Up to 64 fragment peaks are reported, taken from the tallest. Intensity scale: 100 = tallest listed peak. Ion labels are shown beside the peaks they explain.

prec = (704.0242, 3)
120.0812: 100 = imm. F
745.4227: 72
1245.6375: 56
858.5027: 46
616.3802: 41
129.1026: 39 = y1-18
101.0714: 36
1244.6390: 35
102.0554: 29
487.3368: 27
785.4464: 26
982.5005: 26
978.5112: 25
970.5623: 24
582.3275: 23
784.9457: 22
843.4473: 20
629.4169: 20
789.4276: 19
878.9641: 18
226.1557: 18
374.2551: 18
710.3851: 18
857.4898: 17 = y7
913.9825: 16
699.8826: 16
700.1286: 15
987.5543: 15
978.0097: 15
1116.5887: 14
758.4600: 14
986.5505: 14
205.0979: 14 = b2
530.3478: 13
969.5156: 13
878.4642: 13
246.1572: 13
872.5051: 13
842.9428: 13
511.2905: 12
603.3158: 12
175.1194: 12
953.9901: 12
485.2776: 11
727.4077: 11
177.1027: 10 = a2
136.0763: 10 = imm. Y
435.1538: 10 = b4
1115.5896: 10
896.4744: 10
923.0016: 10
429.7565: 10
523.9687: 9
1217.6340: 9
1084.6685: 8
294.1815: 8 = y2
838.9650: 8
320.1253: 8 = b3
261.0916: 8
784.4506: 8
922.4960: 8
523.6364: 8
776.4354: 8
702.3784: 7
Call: FGDDVNTDYIISGKYKFK
Probability: 90%
PTMs: none | Matched intensity: 18% | Backbone bonds with an ion: 5 of 17 | Protein: 3-isopropylmalate dehydratase small subunit (leuD, A0A1M6IT39) | Precursor neutral mass: 2109.051 Da | Order not fixed by the main ion series: F1-G2, V5-I11, S12-K16, F17-K18

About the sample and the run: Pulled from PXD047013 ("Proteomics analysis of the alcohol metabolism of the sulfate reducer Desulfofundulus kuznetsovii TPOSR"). Derived from Desulfofundulus sp. TPOSR. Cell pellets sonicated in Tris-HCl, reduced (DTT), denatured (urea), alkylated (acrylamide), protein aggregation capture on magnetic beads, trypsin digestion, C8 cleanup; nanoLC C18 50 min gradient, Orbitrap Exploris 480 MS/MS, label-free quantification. Enzyme: trypsin. MS instrument: Orbitrap Exploris 480 | fragmentation: HCD.